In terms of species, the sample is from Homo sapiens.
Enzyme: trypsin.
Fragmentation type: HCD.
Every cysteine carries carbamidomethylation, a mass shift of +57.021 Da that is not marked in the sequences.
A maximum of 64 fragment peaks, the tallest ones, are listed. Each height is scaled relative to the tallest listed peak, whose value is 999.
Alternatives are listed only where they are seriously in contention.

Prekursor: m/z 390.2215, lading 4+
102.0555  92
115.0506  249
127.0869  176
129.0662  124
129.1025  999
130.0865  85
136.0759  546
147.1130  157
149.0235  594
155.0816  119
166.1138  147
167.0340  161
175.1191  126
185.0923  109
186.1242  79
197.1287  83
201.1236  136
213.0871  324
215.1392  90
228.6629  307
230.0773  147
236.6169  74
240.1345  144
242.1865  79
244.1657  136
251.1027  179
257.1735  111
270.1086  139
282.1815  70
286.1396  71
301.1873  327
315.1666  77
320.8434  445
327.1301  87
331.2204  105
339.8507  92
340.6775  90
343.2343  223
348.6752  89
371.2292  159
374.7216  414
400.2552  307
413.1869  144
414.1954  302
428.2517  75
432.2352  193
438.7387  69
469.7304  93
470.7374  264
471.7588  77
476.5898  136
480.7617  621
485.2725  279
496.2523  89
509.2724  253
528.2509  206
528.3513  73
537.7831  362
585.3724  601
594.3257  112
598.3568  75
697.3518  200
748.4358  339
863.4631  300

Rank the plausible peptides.
1. IKELGGPDYGKVGPK: very high

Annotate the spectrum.
y1-18 (129.1025) | y9^2 (480.7617) | y6 (585.3724) | immonium Y (136.0759) | y9^3 (320.8434) | y7^2 (374.7216) | y11^2 (537.7831) | y7 (748.4358) | y3 (301.1873) | internal-PD (213.0871) | y4 (400.2552) | y8 (863.4631) | y10^2 (509.2724) | internal-GG (115.0506) | a3 (343.2343) | y8^2 (432.2352) | internal-GP-28 (127.0869) | b3 (371.2292) | y1 (147.1130) | internal-GPD (270.1086) | y2 (244.1657) | internal-GP (155.0816) | y12^2 (594.3257) | internal-PD-28 (185.0923) | y10^3 (339.8507) | immonium E (102.0555) | internal-GGPD (327.1301) | y1-17 (130.0865) | internal-GK (186.1242) | b2 (242.1865) | y9-18^2 (471.7588) | b6 (598.3568) | internal-KELG (428.2517) | y5 (528.3513)